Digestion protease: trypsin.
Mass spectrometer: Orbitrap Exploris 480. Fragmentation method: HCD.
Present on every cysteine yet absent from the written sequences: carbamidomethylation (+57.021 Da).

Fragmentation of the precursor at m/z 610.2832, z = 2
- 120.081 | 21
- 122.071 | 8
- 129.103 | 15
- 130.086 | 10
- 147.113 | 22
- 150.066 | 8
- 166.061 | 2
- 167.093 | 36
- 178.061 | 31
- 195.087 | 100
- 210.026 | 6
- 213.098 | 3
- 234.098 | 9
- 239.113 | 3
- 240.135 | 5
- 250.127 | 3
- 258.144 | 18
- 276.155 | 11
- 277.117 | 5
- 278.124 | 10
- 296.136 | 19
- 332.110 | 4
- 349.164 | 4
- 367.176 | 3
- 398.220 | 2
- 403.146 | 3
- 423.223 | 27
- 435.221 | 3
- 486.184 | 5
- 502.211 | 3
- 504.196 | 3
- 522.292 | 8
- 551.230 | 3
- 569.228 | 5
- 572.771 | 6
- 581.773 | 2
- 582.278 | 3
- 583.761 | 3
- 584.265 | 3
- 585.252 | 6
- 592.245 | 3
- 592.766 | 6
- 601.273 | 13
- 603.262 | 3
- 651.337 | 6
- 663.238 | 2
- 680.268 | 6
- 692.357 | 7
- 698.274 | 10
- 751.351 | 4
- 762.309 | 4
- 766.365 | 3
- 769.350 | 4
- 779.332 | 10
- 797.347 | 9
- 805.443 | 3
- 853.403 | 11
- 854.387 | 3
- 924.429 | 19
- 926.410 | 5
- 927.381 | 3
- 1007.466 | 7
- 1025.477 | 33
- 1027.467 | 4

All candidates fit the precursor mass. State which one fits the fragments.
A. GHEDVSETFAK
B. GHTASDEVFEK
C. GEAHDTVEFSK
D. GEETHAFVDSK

GHTASDEVFEK, labeled B.

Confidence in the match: very strong
What each peak is: 120.081: immonium F | 129.103: y1-H2O | 130.086: y1-NH3 | 147.113: y1 | 167.093: a2 | 195.087: b2 | 239.113: internal HT | 258.144: y2-H2O | 276.155: y2 | 277.117: internal FE | 278.124: b3-H2O | 296.136: b3 | 332.110: internal SDE | 349.164: b4-H2O | 367.176: b4 | 403.146: internal ASDE | 423.223: y3 | 522.292: y4 | 569.228: b6 | 572.771: y10-H2O++ | 581.773: y10++ | 582.278: y10++ M+1 | 601.273: precursor-H2O++ | 651.337: y5 | 680.268: b7-H2O | 698.274: b7 | 766.365: y6 | 769.350: a8 | 779.332: b8-H2O | 797.347: b8 | 853.403: y7 | 924.429: y8 | 926.410: b9-H2O | 1007.466: y9-H2O | 1025.477: y9